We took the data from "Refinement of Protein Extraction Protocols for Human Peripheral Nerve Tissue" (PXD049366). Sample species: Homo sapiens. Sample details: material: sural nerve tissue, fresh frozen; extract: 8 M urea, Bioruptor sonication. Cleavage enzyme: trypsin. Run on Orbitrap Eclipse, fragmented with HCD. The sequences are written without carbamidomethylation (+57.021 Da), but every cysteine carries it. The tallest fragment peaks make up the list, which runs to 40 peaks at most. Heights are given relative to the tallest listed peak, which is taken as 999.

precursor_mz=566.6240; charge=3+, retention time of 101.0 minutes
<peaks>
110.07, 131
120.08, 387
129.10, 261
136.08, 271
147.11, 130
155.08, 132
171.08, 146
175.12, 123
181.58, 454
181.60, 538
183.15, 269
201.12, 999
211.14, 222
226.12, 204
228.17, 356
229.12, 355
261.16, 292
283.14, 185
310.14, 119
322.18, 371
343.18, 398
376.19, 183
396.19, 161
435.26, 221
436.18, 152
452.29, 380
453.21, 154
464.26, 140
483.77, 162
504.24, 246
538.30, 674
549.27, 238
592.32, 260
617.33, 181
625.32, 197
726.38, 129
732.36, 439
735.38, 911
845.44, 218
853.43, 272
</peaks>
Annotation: {"a2": 201.12, "y13^2": 735.38, "y6": 732.36, "b2": 229.12, "y2": 261.16, "b8": 853.43, "y1-H2O": 129.10, "y4": 504.24, "y7": 845.44, "internal PPDTTL": 625.32, "y3": 376.19, "y5": 617.33, "y1": 147.11, "y13-H2O^2": 726.38, "internal PPD": 310.14}
Candidate: DLPPDTTLLDLQN(deam)NK
Probability correct: 85%
Also possible: DLPPDTTLLDLQNN(deam)K (10%)
Modifications: deamidation on N13
Mass error: -1.0 ppm
Explained intensity: 42%
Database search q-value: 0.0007
Precursor neutral mass: 1696.850 Da